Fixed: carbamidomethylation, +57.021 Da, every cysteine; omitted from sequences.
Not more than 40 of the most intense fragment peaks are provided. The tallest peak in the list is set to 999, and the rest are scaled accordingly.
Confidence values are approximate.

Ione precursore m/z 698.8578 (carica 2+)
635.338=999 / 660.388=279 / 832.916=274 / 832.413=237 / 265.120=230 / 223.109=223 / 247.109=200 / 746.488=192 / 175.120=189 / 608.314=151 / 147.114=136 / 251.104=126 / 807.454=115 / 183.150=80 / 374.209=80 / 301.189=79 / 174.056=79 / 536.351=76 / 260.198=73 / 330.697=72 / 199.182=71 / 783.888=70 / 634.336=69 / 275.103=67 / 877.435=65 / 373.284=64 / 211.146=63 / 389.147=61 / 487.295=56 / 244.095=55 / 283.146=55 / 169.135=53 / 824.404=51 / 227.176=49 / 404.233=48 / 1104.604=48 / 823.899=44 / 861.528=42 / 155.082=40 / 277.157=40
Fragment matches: y1 at 147.114, y2 at 260.198, y3 at 373.284, y4 at 536.351, y6 at 746.488, y9 at 1104.604, y10++ at 634.336, b2-H2O at 275.103, b3-H2O at 389.147, a2 at 265.120, int. PIY at 374.209, int. PIYL at 487.295
Sequences that fit:
* EYNEDPIYLLK, 99%
PTMs: none; Chemical formula: C65H97N13O21; Theoretical neutral mass: 1395.6922 Da; Error: +6.3 ppm; Bonds covered: 7 of 10; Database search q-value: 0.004; Protein match: Ubiquitin thioesterase (A0A8R1WIY5); Measured neutral mass: 1395.701 Da

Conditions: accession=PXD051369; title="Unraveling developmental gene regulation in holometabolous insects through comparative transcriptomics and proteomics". Source organism: Bombyx mori. Sample details: material: whole animal; time: egg, freshly laid (white); stage: egg. Proteins were subjected to digestion with trypsin. The measurements used Orbitrap Exploris 480 as the mass spectrometer and HCD for fragmentation.